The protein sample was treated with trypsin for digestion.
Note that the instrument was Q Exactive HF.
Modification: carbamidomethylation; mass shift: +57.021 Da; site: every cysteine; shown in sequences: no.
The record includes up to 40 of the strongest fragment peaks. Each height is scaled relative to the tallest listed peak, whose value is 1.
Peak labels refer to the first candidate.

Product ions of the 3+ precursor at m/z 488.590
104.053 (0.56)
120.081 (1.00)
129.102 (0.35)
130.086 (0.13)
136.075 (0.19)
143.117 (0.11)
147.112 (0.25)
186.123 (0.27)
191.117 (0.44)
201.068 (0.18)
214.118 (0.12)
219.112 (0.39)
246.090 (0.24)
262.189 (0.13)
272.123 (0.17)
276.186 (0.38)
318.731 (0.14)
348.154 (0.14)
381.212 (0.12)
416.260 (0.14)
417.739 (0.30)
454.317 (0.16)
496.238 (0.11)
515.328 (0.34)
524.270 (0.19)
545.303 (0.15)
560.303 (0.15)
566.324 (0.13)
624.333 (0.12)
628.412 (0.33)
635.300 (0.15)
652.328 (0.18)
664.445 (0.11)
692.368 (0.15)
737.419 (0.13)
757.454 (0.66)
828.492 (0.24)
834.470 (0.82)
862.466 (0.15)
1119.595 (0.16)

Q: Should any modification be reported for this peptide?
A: None to report.

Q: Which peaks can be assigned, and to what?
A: 104.053 (immonium M) | 120.081 (immonium F) | 129.102 (y1-H2O) | 130.086 (y1-NH3) | 147.112 (y1) | 186.123 (internal NV-CO) | 214.118 (internal NV) | 246.090 (b2) | 272.123 (internal VDG) | 381.212 (y3) | 417.739 (y7^2) | 496.238 (y4) | 560.303 (y10^2) | 624.333 (y5) | 737.419 (y6) | 834.470 (y7) | 1119.595 (y10)

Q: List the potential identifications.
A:
  MNVDGLPLKDSFK (0.99)